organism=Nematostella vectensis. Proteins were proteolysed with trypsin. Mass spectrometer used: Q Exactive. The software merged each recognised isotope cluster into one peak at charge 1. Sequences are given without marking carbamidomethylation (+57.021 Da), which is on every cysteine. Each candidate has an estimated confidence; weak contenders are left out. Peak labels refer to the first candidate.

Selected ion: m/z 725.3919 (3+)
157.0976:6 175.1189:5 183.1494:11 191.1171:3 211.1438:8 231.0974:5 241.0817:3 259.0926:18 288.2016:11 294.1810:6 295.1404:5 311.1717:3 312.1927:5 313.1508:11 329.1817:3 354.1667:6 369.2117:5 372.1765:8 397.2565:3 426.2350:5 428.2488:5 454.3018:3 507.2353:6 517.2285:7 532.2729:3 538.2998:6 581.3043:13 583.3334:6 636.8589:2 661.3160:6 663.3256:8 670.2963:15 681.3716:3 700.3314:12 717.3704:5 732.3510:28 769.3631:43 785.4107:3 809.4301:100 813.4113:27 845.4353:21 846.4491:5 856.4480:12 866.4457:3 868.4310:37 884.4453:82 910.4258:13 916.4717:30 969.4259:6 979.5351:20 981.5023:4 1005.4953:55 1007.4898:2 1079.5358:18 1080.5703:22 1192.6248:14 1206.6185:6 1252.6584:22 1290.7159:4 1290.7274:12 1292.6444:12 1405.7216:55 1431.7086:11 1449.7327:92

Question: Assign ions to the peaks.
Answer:
294.1810 → internal PLT-H2O
312.1927 → internal PLT
313.1508 → b5-H2O(2+)
369.2117 → internal PLTG
397.2565 → y3
532.2729 → y9-NH3(2+)
583.3334 → y4
636.8589 → y11-H2O(2+)
663.3256 → internal PEWHL
681.3716 → y12(2+)
700.3314 → b6
785.4107 → a7
809.4301 → y6
813.4113 → b7
856.4480 → a8
866.4457 → b8-H2O
884.4453 → b8
979.5351 → y8
981.5023 → b9
1080.5703 → y9
1252.6584 → b12
1290.7159 → y11

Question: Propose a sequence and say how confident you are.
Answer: EREEVGIAPLTGIPEWHLK (prob. 0.95)

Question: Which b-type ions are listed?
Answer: b6, b7, b8, b9 and b12.